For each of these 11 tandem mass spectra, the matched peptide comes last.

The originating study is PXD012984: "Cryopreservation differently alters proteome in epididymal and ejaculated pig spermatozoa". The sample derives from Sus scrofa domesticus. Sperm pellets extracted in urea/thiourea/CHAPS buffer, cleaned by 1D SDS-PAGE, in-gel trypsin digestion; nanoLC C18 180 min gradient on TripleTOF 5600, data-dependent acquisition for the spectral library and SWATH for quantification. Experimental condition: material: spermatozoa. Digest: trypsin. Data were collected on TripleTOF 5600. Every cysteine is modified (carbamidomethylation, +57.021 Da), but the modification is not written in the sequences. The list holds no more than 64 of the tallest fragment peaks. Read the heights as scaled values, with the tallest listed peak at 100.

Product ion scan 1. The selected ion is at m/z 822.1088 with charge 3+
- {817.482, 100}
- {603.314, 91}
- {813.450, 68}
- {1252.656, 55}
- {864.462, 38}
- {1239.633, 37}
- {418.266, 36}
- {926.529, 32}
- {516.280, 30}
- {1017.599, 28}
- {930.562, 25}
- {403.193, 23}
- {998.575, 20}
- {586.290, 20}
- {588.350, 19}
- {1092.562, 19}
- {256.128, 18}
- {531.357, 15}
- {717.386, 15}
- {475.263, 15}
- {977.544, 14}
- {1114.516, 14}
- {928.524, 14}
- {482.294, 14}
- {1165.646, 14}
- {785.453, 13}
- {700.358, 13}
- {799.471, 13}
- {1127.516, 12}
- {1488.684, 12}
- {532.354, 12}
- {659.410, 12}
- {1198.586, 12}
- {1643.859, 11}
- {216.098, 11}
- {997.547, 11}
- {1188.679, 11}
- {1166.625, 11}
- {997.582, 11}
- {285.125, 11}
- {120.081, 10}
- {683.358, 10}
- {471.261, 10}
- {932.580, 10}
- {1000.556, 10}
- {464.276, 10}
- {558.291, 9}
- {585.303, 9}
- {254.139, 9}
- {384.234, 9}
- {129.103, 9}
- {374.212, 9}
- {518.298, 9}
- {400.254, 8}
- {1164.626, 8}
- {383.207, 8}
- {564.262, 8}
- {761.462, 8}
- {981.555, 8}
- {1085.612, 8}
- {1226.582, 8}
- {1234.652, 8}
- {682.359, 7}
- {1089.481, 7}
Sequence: DLVFQGASQLISLDLNNFAASIK
Assignment confidence: probable, 90%
Other possibilities: n/a
Theoretical neutral mass: 2463.3009 Da
Matched intensity: 25%
Identified fragments: imm(F) 120.081, y1-H2O 129.103, int. GAS 216.098, y4-H2O 400.254, y4 418.266, b4 475.263, b5-H2O 585.303, b5-NH3 586.290, b5 603.314, y8 864.462, y9 977.544, y10 1092.562, y22-NH3++ 1166.625

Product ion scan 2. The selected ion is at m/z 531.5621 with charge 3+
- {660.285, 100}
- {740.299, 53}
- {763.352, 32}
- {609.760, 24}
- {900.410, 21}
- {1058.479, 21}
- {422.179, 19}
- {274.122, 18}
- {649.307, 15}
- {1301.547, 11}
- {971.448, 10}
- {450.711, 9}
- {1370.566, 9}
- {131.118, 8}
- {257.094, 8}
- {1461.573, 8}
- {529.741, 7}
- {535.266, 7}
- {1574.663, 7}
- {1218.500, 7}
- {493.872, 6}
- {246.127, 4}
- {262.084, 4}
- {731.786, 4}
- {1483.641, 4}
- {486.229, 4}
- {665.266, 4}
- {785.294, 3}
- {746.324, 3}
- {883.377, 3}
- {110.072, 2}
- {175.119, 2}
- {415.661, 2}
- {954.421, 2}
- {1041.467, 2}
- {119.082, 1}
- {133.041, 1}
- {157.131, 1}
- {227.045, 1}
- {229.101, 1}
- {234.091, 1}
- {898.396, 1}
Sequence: LCTCSAHNNISCR
Assignment confidence: confident, 99%
Other possibilities: n/a
Theoretical neutral mass: 1591.6654 Da
Matched intensity: 89%
Identified fragments: imm(H) 110.072, y1 175.119, int. CT-CO 234.091, a2 246.127, int. CT 262.084, b2 274.122, b7++ 415.661, y3 422.179, y7++ 450.711, y8++ 486.229, y12+++ 493.872, y9++ 529.741, y4 535.266, y10++ 609.760, y5 649.307, y11++ 660.285, y12-NH3++ 731.786, y12++ 740.299, y6-NH3 746.324, y6 763.352, y7-NH3 883.377, y7 900.410, y8-NH3 954.421, y8 971.448, y9-NH3 1041.467, y9 1058.479, y10 1218.500, y11-H2O 1301.547, y12-H2O 1461.573

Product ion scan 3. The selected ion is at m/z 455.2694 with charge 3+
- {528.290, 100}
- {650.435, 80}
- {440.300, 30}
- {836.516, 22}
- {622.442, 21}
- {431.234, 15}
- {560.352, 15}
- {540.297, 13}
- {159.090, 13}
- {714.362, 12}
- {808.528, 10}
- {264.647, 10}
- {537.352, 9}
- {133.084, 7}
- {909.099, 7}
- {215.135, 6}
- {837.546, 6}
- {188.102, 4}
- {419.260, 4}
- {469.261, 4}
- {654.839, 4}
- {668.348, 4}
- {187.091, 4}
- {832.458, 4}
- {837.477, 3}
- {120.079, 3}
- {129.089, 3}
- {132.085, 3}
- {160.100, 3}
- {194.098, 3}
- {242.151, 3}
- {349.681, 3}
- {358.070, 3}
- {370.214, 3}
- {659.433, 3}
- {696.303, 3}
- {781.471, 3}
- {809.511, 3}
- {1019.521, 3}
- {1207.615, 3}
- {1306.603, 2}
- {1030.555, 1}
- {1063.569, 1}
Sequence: RVALPLWPAQGR
Assignment confidence: probable, 90%
Other possibilities: n/a
Theoretical neutral mass: 1362.7884 Da
Matched intensity: 69%
Identified fragments: b2-NH3++ 120.079, imm(W) 159.090, y5++ 264.647, y10+++ 370.214, y4 431.234, b4 440.300, y5 528.290, b5 537.352, a6 622.442, b6 650.435, y6 714.362, b7 836.516

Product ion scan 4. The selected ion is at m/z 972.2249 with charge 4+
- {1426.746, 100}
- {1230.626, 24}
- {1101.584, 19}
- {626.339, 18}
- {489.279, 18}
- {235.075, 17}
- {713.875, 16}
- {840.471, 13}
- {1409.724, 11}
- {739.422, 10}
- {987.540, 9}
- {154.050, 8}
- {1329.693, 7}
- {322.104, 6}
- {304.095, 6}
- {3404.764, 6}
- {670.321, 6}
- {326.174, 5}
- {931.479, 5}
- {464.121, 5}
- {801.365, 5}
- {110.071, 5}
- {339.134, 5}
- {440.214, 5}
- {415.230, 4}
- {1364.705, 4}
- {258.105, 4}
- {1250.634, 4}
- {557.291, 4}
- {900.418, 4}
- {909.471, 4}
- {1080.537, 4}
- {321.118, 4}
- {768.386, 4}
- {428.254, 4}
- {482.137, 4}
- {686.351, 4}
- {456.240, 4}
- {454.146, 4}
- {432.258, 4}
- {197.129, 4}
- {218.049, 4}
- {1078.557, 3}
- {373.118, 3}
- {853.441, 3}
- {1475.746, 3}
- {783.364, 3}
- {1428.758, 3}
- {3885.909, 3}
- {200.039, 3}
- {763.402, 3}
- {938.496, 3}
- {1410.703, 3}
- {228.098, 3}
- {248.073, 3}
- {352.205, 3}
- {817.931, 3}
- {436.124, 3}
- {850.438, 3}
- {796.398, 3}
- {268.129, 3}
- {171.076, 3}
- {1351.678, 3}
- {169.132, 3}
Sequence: SM(ox)SCPSTGLTEDVLTHIGNVASSVPVENFTIHGGLSR
Assignment confidence: probable, 90%
Other possibilities: n/a
Theoretical neutral mass: 3884.8673 Da
Matched intensity: 72%
Identified fragments: imm(H) 110.071, int. VP-CO 169.132, b2-CH4SO 171.076, int. VP 197.129, b2 235.075, b3-H2O 304.095, b3 322.104, int. PVE 326.174, y4-NH3 415.230, y4 432.258, int. PVEN 440.214, a4 454.146, b4-H2O 464.121, b4 482.137, y5 489.279, int. PSTGLT 557.291, y6 626.339, y13++ 713.875, y7 739.422, y14++ 763.402, y8 840.471, y16++ 850.438, y9 987.540, y10 1101.584, y11 1230.626, y12 1329.693, y13-NH3 1409.724, y13 1426.746, y33 3404.764

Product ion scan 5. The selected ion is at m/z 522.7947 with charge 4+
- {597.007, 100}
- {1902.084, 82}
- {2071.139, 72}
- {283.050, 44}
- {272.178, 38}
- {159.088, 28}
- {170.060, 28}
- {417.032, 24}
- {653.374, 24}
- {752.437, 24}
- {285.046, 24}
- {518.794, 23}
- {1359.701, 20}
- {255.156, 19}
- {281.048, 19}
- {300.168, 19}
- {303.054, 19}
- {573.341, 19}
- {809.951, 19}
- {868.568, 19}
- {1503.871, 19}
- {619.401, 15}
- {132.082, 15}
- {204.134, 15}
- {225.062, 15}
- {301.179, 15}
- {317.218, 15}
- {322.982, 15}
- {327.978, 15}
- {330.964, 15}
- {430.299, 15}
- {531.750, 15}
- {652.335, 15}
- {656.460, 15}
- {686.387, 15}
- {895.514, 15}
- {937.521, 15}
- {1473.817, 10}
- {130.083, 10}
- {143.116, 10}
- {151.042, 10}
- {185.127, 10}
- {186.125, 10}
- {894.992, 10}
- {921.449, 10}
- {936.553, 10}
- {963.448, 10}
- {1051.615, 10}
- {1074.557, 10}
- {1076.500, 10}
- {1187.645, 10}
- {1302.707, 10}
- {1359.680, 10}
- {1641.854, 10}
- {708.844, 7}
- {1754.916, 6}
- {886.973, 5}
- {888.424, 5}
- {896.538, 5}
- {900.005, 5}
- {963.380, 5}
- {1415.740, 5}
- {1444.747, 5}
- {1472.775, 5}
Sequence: WLAVDHENVRPDIILLGK
Assignment confidence: probable, 90%
Other possibilities: n/a
Theoretical neutral mass: 2087.1528 Da
Matched intensity: 35%
Identified fragments: y2-H2O 186.125, y2 204.134, a2 272.178, b2 300.168, y3 317.218, y4 430.299, y16+++ 597.007, y6 656.460, y13++ 752.437, y14++ 809.951, y16++ 894.992, y13 1503.871, b14-NH3 1641.854, b15-NH3 1754.916, y17 1902.084

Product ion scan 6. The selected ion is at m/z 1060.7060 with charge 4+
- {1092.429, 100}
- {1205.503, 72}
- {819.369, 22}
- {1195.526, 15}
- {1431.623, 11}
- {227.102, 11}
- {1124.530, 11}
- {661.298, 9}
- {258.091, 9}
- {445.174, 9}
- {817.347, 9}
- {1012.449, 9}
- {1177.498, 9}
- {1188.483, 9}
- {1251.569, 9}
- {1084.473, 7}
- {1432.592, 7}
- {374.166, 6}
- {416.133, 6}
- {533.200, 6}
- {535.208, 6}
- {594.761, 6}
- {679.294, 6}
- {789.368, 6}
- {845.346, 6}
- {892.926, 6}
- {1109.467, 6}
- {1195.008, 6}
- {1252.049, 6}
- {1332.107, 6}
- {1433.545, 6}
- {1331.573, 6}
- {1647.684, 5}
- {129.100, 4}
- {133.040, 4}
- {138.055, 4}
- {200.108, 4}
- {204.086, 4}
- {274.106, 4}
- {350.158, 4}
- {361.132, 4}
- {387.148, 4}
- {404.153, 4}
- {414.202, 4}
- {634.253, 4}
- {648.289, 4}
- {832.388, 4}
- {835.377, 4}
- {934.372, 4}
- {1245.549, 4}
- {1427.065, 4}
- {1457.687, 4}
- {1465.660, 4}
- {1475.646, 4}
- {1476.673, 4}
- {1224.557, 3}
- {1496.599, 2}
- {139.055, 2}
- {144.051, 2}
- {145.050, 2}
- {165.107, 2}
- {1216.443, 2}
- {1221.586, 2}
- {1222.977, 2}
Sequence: SCRPASGTCDLPEFCLGNSGECPPDHYKLDGTPCQEK
Assignment confidence: probable, 90%
Other possibilities: n/a
Theoretical neutral mass: 4238.7860 Da
Matched intensity: 59%
Identified fragments: int. PE 227.102, int. CP 258.091, int. SGE 274.106, b3-NH3 387.148, int. PASGT 414.202, y5 661.298, a8 789.368, b8 817.347, y7 819.369, y14-H2O++ 835.377, y15++ 892.926, y26+++ 1012.449, b10 1092.429, y19++ 1109.467, b11-NH3 1188.483, y21++ 1195.008, b11 1205.503, y22++ 1251.569, y23++ 1331.573, b13 1431.623, y12-H2O 1457.687

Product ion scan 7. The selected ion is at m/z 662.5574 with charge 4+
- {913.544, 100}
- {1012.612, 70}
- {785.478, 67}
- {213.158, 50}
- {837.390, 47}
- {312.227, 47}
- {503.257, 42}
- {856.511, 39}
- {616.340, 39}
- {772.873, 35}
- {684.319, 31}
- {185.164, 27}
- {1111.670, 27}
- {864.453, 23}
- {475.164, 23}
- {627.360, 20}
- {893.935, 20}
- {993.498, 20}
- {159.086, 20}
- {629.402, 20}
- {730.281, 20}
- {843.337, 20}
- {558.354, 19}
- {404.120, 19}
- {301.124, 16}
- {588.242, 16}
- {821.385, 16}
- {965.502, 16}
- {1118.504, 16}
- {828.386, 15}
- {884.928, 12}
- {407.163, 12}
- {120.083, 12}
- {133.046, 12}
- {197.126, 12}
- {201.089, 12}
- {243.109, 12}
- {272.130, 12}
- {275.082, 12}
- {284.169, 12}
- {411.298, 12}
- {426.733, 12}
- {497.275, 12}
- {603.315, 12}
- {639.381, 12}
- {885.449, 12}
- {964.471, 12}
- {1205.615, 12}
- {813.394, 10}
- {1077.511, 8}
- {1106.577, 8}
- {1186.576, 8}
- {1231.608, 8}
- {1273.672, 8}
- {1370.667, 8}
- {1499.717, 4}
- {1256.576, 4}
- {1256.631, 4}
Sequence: CNEALSWLEANQLAEKDEFDHK
Assignment confidence: probable, 90%
Other possibilities: n/a
Theoretical neutral mass: 2646.2020 Da
Matched intensity: 22%
Identified fragments: imm(F) 120.083, b2 275.082, y2 284.169, b3 404.120, b4 475.164, b5 588.242, y13++ 772.873, y14-H2O++ 828.386, y14++ 837.390, b7-H2O 843.337, y15-H2O++ 884.928, y15++ 893.935, y9 1118.504, y10 1231.608

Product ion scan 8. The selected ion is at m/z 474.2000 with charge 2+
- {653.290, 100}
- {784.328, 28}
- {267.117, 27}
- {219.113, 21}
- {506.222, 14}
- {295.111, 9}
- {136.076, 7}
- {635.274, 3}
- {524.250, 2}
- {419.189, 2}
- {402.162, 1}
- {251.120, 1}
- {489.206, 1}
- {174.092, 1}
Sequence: YMFSRDE
Assignment confidence: confident, 99%
Other possibilities: n/a
Theoretical neutral mass: 946.3855 Da
Matched intensity: 88%
Identified fragments: imm(Y) 136.076, a2 267.117, b2 295.111, y3-NH3 402.162, y3 419.189, y4 506.222, y5-H2O 635.274, y5 653.290, y6 784.328

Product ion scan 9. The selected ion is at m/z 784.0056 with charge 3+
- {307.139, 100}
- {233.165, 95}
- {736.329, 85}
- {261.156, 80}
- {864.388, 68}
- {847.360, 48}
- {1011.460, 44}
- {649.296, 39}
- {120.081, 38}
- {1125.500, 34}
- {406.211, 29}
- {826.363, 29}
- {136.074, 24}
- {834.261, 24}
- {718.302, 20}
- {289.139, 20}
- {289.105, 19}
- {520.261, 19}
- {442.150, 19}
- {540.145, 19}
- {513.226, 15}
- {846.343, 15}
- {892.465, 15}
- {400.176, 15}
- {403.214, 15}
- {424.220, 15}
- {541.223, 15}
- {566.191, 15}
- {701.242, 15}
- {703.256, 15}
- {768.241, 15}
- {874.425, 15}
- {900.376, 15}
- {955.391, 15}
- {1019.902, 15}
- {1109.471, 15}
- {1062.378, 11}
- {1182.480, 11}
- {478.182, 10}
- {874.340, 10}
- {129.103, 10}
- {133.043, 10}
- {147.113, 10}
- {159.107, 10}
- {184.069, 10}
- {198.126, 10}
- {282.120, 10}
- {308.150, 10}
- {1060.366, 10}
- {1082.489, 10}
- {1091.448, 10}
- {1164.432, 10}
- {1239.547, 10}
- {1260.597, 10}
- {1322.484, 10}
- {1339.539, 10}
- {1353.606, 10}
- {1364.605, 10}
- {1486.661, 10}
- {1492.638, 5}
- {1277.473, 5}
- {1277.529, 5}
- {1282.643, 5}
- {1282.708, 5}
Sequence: FIYGGCQGNNNNFQSENVCK
Assignment confidence: confident, 99%
Other possibilities: n/a
Theoretical neutral mass: 2348.9903 Da
Matched intensity: 61%
Identified fragments: imm(F) 120.081, y1-H2O 129.103, imm(C(cam)) 133.043, imm(Y) 136.074, y1 147.113, a2 233.165, b2 261.156, y2 307.139, y3 406.211, b3 424.220, y4 520.261, y5 649.296, y6 736.329, b7 826.363, y7-NH3 847.360, y7 864.388, y17-NH3++ 955.391, y8 1011.460, y9 1125.500, y10 1239.547, b12 1339.539, y11 1353.606

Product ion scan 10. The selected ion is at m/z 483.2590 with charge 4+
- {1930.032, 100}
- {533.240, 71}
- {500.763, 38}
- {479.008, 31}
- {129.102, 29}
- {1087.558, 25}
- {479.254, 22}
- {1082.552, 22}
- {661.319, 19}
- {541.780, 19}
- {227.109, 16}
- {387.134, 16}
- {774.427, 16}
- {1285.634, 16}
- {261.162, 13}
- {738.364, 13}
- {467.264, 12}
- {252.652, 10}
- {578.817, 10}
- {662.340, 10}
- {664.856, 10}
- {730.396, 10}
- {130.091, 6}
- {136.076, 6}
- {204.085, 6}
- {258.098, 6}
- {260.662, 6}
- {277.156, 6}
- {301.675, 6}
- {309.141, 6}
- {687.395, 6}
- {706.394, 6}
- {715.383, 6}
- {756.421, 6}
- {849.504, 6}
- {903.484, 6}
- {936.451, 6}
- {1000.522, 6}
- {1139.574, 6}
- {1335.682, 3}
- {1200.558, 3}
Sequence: KKPTM(ox)QLSPEIKPCEK
Assignment confidence: confident, 99%
Other possibilities: n/a
Theoretical neutral mass: 1929.0064 Da
Matched intensity: 68%
Identified fragments: b2++ 129.102, b5++ 301.675, int. PCE 387.134, p-CH4SO++++ 467.264, p-NH3++++ 479.008, p-NH3++++ isotope 479.254, y8++ 500.763, y4 533.240, b10++ 578.817, y11++ 664.856, b6 730.396, y12++ 738.364, y6-H2O 756.421, y6 774.427, y7 903.484, y8 1000.522, y9 1087.558, b10-NH3 1139.574, p 1930.032

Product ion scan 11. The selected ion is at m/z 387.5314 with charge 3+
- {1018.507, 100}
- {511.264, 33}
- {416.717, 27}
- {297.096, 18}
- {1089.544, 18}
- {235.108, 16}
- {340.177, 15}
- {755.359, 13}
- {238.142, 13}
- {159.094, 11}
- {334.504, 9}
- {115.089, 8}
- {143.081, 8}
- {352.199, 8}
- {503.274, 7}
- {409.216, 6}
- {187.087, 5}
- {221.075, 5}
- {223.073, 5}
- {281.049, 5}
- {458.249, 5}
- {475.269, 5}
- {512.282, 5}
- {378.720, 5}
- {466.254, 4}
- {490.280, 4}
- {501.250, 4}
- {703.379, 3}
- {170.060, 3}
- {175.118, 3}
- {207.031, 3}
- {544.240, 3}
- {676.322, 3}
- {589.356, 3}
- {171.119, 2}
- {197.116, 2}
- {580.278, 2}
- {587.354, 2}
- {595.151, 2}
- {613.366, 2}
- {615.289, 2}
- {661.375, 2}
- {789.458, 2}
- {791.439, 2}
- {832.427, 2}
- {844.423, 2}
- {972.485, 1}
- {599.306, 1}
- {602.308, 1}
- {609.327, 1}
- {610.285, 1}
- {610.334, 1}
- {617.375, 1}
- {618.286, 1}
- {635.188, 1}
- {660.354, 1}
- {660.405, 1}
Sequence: AAWEIDSGRR
Assignment confidence: confident, 99%
Other possibilities: n/a
Theoretical neutral mass: 1159.5734 Da
Matched intensity: 51%
Identified fragments: a2 115.089, b2 143.081, imm(W) 159.094, y1 175.118, y4++ 238.142, y6++ 352.199, y7++ 416.717, y4-NH3 458.249, y4 475.269, y8-NH3++ 501.250, int. WEID 544.240, y6 703.379, y7 832.427, y8 1018.507, y9 1089.544